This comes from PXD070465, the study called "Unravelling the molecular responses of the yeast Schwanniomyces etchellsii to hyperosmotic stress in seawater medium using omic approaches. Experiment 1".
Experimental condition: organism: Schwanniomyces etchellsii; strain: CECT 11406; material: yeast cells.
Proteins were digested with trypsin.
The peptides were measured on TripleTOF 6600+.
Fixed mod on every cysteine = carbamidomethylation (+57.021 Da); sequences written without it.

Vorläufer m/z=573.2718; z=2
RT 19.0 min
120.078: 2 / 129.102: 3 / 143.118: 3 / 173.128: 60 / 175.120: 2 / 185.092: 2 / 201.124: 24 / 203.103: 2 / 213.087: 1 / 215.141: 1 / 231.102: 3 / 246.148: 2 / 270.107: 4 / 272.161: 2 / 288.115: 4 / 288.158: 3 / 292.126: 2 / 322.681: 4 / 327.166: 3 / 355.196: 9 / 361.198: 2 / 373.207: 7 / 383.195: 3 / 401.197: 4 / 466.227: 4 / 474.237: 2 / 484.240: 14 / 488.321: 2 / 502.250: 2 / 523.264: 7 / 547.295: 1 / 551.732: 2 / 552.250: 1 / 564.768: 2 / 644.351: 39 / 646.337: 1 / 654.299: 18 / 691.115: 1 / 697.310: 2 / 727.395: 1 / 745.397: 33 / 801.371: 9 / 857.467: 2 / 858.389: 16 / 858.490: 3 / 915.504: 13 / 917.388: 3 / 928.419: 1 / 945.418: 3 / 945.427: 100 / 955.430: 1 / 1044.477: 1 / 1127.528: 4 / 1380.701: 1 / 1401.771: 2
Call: TVSGFMNYAR (0.99)
Mods: none; Formula: C50H76N14O15S; Bond coverage: 7 of 9
Assigned peaks: y1 at 175.120, y4 at 523.264, y5 at 654.299, y6 at 801.371, y6++ at 401.197, y7 at 858.389, y8 at 945.427, y9 at 1044.477, b2 at 201.124, b3 at 288.158, b4-H2O at 327.166, b5-H2O at 474.237, a2 at 173.128, p-NH3++ at 564.768, immonium F at 120.078